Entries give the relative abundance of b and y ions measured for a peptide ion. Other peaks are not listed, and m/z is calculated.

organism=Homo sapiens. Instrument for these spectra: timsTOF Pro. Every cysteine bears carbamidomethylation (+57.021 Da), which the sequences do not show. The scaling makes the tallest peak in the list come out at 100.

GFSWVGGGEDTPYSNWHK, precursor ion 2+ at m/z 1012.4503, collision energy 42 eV
292.1292; 34 [b3]
470.2510; 100 [y3]
478.2085; 64 [b4]
577.2769; 72 [b5]
584.2939; 12 [y4]
634.2984; 26 [b6]
671.3260; 69 [y5]
931.4421; 27 [y7]
992.4108; 69 [b10]
1032.4897; 53 [y8]
1093.4585; 32 [b11]
1333.5808; 16 [y11]
1390.6022; 58 [y12]
1447.6237; 66 [y13]

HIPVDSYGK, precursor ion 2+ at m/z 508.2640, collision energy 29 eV
251.1503; 100 [b2]
454.2296; 46 [y4]
569.2566; 61 [y5]
649.3304; 9 [b6]
668.3250; 35 [y6]
765.3777; 95 [y7]

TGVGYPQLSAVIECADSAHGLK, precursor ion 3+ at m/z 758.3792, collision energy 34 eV
258.1448; 61 [b3]
315.1663; 72 [b4]
317.2183; 80 [y3]
454.2773; 33 [y4]
478.2296; 54 [b5]
479.7242; 100 [y9 2+]
525.3143; 22 [y5]
600.7875; 86 [y11 2+]
612.3464; 51 [y6]
650.3217; 36 [y12 2+]
703.3409; 11 [b7]
727.3734; 20 [y7]
729.3563; 100 [y14 2+]
798.4105; 43 [y8]
816.4250; 22 [b8]
898.4540; 95 [y17 2+]
958.4411; 9 [y9]
974.4942; 9 [b10]
979.9857; 88 [y18 2+]
1008.4964; 44 [y19 2+]
1087.4836; 39 [y10]
1200.5677; 34 [y11]
1370.6732; 20 [y13]
1457.7053; 9 [y14]

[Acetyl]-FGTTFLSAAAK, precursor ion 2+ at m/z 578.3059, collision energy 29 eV
447.2562; 83 [y5]
449.2031; 76 [b4]
560.3402; 95 [y6]
596.2715; 14 [b5]
709.3555; 75 [b6]
1009.4989; 100 [b10]

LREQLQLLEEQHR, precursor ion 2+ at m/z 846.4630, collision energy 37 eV
312.1779; 82 [y2]
569.2791; 69 [y4]
698.3217; 100 [y5]
924.4897; 16 [y7]
1052.5483; 95 [y8]
1123.6470; 16 [b9]
1165.6324; 67 [y9]
1252.6896; 69 [b10]

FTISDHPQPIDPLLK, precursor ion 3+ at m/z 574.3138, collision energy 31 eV
249.1234; 37 [b2]
470.3337; 100 [y4]
579.3375; 15 [y10 2+]
585.3607; 17 [y5]
701.3253; 48 [b6]
736.9090; 17 [y13 2+]
787.4329; 41 [y14 2+]
795.4975; 16 [y7]
1020.6088; 53 [y9]